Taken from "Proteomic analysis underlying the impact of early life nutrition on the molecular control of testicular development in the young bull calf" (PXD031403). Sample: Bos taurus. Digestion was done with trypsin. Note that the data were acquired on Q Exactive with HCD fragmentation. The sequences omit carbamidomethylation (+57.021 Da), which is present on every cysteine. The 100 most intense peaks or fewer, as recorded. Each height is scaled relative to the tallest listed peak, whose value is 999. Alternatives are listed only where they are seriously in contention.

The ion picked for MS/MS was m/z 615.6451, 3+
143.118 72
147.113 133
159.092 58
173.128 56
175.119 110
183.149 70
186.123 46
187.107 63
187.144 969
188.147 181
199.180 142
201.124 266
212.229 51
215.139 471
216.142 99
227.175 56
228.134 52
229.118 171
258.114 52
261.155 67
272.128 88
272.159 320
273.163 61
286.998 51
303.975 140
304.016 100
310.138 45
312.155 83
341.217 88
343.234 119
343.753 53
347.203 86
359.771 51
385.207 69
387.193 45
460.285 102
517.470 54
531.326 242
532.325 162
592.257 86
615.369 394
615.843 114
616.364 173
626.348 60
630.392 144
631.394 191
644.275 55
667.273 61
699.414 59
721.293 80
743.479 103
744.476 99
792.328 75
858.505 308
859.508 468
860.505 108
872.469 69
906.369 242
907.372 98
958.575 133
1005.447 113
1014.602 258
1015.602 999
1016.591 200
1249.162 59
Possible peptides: {"DLTVILNAVNAECQER": "90%"}
Modified residues: only the fixed ones
Monoisotopic mass: 1843.9098 Da
Mass error: +2.0 ppm
Matched intensity: 13%
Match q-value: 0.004
Source protein: ATP-dependent RNA helicase (DDX31, A0AAA9RRF7)
Species: Bos taurus
Neutral mass: 1843.913 Da
What each peak is: y1 175.12 | a2 201.12 | b2 229.12 | b3-H2O 312.16 | y4 592.26 | y5 721.29 | y6 792.33 | y7 906.37 | y7 13C 907.37 | y8 1005.45